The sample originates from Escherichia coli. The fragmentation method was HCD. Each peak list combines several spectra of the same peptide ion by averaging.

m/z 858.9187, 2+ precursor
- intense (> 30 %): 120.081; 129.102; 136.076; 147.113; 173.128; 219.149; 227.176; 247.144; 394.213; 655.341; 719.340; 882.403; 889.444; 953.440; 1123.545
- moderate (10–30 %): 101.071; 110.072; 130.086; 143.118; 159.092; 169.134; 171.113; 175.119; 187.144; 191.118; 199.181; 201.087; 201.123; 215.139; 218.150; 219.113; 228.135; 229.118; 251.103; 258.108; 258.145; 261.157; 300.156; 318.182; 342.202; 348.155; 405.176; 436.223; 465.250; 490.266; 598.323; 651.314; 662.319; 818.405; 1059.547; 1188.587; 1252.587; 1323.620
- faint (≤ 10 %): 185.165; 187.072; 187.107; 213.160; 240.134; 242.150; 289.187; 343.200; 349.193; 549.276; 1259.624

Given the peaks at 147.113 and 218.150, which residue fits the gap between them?
Observed 71.037, residue mass 71.037, matched to alanine (A).

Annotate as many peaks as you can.
147.113 y(1) +K; 218.150 y(2) +A; 289.187 y(3) +A; 436.223 y(4) +M[+15.9949]; 662.319 y(6) +PE; 719.340 y(7) +G; 882.403 y(8) +Y; 953.440 y(9) +A; 1123.545 y(11) +GI; 1252.587 y(12) +E; 1323.620 y(13) +A; 247.144 b(2) +FV; 394.213 b(3) +F; 465.250 b(4) +A; 651.314 b(6) +EG; 129.102 y(1)-H2O; 130.086 y(1)-NH3; 201.123 y(2)-NH3; 598.323 y(6)-CH4SO; 655.341 y(7)-CH4SO; 818.405 y(8)-CH4SO; 889.444 y(9)-CH4SO; 1059.547 y(11)-CH4SO; 1188.587 y(12)-CH4SO; 1259.624 y(13)-CH4SO; 219.149 a(2); 143.118 GI-CO internal; 171.113 GI internal; 187.072 EG internal; 191.118 FA-CO internal; 201.087 AE internal; 219.113 FA internal; 242.150 GIA internal; 258.108 AEG internal; 300.156 EGI internal; 318.182 VFA internal; 348.155 FAE internal; 405.176 FAEG internal; 120.081 Imm-F; 136.076 Imm-Y

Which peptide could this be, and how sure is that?
FVFAEGIAYGPEM[+15.9949]AAK
Confidence: very high, 99%

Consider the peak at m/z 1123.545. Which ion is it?
Peak m/z 1123.545 -> y(11): the last 11 residues (GIAYGPEMAAK), charge 1+.

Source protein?
FMN-dependent NADH:quinone oxidoreductase (azoR, P41407), residues 171 to 186.

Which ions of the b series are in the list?
b2, b3, b4 and b6.